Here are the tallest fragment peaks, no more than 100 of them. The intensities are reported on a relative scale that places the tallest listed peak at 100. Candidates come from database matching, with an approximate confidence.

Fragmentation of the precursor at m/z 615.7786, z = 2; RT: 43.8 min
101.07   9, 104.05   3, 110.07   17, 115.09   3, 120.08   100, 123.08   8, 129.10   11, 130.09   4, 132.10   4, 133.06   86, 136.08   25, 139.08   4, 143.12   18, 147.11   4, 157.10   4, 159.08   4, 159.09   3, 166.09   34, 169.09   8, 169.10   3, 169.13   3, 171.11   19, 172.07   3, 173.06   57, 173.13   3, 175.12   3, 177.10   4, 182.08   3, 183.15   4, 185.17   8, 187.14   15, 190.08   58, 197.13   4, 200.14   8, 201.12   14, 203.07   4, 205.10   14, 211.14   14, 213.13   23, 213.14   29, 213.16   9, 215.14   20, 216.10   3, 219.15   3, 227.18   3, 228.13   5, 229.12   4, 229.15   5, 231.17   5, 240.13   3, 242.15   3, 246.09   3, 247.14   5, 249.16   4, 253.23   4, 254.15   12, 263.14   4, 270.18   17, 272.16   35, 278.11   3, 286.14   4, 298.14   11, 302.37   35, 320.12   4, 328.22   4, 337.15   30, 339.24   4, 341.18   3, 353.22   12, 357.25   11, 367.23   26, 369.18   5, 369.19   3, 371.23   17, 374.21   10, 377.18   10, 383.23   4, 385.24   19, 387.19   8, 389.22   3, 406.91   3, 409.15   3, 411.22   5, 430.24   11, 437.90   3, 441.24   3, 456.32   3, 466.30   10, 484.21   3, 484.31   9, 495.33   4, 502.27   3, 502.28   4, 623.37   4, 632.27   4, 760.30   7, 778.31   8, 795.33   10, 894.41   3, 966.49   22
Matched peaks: imm F = 120.08, y1 = 133.06, y2 = 190.08, y2-NH3 = 173.06, b3 = 272.16, y3 = 337.15, imm Y = 136.08, b3-H2O = 254.15, internal NYV = 377.18, b7 = 795.33, b7-NH3 = 778.31, b4 = 387.19, b4-H2O = 369.18, internal GLD = 286.14, y3-NH3 = 320.12, b2 = 159.08, b6 = 632.27, b8 = 894.41, imm M = 104.05, y2-H2O = 172.07, internal MNY = 409.15
Rank 1: TGLDMNYVFGN
Confidence in the match: high, 99%
Chemical formula: C54H79N13O18S
Mass error: +3.2 ppm
Share of listed intensity explained: 42%
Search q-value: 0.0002

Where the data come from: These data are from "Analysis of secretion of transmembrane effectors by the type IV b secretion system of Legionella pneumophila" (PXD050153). Taxonomy: Legionella pneumophila. The protein sample was treated with trypsin for digestion. Spectra from Q Exactive, fragmentation method HCD.